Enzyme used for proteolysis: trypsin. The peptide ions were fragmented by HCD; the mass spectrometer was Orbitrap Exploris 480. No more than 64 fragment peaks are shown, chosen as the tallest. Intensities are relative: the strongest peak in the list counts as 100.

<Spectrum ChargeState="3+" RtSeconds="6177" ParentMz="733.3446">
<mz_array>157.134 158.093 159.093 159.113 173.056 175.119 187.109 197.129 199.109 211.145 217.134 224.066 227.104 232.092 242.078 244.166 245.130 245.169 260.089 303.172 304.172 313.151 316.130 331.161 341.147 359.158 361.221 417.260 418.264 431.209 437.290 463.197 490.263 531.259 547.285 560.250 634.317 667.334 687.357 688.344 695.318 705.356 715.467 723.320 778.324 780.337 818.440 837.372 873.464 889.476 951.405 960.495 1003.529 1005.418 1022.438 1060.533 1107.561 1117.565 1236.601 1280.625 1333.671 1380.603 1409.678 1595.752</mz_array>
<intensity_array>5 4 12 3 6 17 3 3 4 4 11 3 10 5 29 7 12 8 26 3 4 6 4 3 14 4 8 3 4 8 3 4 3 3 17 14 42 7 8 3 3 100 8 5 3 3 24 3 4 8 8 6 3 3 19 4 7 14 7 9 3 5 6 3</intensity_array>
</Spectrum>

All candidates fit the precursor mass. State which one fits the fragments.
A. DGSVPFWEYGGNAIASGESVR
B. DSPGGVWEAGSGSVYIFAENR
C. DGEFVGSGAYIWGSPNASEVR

(A)

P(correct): 0.99
Fragment ions: 175.119 is y1 +R, 361.221 is y3 +SV, 490.263 is y4 +E, 547.285 is y5 +G, 634.317 is y6 +S, 705.356 is y7 +A, 818.440 is y8 +I, 889.476 is y9 +A, 1003.529 is y10 +N, 1060.533 is y11 +G, 1117.565 is y12 +G, 1280.625 is y13 +Y, 1409.678 is y14 +E, 1595.752 is y15 +W, 173.056 is b2 +DG, 260.089 is b3 +S, 359.158 is b4 +V, 1380.603 is b13, 158.093 is y1-NH3, 242.078 is b3-H2O, 341.147 is b4-H2O, 232.092 is a3, 331.161 is a4, 159.113 is internal-SV-CO, 187.109 is internal-SV, 197.129 is internal-VP, 217.134 is internal-PF-CO, 245.130 is internal-PF, 316.130 is internal-WE, 431.209 is internal-PFW, 463.197 is internal-FWE, 560.250 is internal-PFWE, 723.320 is internal-PFWEY, 780.337 is internal-PFWEYG, 159.093 is immonium W